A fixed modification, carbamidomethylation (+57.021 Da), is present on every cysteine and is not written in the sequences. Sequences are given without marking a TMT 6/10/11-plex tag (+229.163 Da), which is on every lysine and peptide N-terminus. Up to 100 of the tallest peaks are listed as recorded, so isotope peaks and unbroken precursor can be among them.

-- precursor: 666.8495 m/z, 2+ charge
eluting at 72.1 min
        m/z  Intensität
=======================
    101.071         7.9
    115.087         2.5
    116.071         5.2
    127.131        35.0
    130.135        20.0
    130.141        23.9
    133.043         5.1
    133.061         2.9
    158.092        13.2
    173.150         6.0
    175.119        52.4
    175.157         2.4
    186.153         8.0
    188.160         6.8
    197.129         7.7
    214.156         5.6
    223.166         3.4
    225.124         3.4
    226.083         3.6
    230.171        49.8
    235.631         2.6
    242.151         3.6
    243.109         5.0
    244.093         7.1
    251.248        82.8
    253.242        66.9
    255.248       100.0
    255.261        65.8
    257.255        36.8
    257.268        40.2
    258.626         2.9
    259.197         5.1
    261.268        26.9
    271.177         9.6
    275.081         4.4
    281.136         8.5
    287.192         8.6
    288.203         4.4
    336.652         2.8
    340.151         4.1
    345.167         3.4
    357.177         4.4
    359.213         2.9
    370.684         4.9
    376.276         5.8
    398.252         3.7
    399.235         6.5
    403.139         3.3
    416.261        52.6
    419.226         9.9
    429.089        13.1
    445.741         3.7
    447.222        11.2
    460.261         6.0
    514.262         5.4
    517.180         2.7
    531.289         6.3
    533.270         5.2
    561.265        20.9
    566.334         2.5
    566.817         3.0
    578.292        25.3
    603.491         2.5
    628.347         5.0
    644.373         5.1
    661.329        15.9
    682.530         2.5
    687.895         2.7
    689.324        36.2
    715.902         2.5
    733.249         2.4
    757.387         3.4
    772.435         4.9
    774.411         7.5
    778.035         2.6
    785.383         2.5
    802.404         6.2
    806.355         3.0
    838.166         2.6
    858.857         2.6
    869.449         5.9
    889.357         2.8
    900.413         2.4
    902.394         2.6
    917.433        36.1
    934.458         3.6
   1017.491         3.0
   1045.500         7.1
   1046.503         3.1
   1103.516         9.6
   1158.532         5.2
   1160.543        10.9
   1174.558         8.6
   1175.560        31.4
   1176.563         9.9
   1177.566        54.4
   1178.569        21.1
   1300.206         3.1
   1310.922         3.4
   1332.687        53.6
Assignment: GCNQLDQLR (prob. 99%)
Error: +1.9 ppm
Intensity explained: 41%
Bond coverage: 8 of 8
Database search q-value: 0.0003
Protein match: malate synthase (A0A3Q2C8C9)
Position in protein: 361-369
Species: Cyprinodon variegatus
Neutral mass: 1331.684 Da
Annotated peaks:
101.071,imm(Q)
127.131,reporter ion
130.135,reporter ion
130.141,reporter ion
133.043,imm(C(cam))
158.092,y_1-NH3
175.119,y_1
230.171,whole tag
259.197,a_1
271.177,y_2-NH3
287.192,b_1
288.203,y_2
357.177,QLD internal
398.252,y_3-H2O
399.235,y_3-NH3
403.139,CNQ internal
416.261,y_3
419.226,a_2
447.222,b_2
514.262,y_4-NH3
531.289,y_4
533.270,a_3
561.265,b_3
644.373,y_5
661.329,a_4
689.324,b_4
772.435,y_6
774.411,a_5
785.383,b_5-NH3
802.404,b_5
869.449,y_7-NH3
900.413,b_6-NH3
917.433,b_6
1045.500,b_7
1046.503,b_7 13C
1332.687,p

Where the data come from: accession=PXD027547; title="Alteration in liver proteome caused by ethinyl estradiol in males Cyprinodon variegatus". The biological source of the sample is Cyprinodon variegatus. The study asks how the synthetic estrogen ethinyl estradiol changes the liver proteome of adult male sheepshead minnow. Fish were exposed to 100 ng/L ethinyl estradiol or a DMSO solvent control for 7 days. Five pools per treatment, each of three fish, were labelled in one TMT10-plex set and split into 8 fractions. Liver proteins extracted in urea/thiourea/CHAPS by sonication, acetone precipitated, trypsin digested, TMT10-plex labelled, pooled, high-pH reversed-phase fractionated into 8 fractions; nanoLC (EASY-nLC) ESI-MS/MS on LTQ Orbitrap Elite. Sample details: run type: fraction series; material: liver; sex: male; TMT mix: 5 ethinyl estradiol 100 ng/L pools and 5 solvent control (DMSO) pools; time: 7 days exposure. The peptides come from proteins digested with trypsin. Which instrument? LTQ Orbitrap Elite.